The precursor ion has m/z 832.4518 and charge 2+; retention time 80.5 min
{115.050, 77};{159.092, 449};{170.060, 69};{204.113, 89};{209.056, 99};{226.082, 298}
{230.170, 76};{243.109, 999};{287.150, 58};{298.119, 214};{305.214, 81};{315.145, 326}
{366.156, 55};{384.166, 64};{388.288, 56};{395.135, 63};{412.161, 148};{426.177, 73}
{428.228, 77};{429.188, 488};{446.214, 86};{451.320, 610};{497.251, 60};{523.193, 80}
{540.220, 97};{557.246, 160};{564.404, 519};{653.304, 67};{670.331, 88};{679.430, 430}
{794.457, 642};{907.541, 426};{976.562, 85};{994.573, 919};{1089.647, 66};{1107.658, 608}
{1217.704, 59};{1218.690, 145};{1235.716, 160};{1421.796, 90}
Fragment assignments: 159.092 (W immonium), 226.082 (b2-NH3), 243.109 (b2), 287.150 (internal-QW-CO), 305.214 (intact tag), 315.145 (internal-QW), 412.161 (b3-NH3), 428.228 (internal-WQL), 429.188 (b3), 451.320 (y1), 540.220 (b4-NH3), 557.246 (b4), 564.404 (y2), 653.304 (b5-NH3), 670.331 (b5), 679.430 (y3), 794.457 (y4), 907.541 (y5), 976.562 (y6-H2O), 994.573 (y6), 1089.647 (y7-H2O), 1107.658 (y7), 1217.704 (y8-H2O), 1218.690 (y8-NH3), 1235.716 (y8), 1421.796 (y9)
Top candidate: NQWQLSLDDLK(+304.21)
Conf.: 99%
Runners-up: n/a
Modifications: a TMTpro tag on K11
Chemical formula: C68[13C]7H119N17[15N]2O23
Monoisotopic mass: 1662.8902 Da
Mass error: -0.7 ppm
Explained intensity: 87%
Protein match: 2',3'-cyclic-nucleotide 3'-phosphodiesterase (Cnp, P13233)
Species: Rattus norvegicus
Residues whose order the peaks leave open: N1-Q2

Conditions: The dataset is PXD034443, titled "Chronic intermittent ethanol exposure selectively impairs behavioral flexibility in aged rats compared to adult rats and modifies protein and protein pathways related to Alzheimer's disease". The biological material was derived from Rattus norvegicus. Experimental condition: material: hippocampus; time: young adult (8 weeks old at start); tmt mix: ethanol gavage and water gavage rats; fraction: 22. The peptides come from proteins digested with trypsin. The instrument was Q Exactive HF.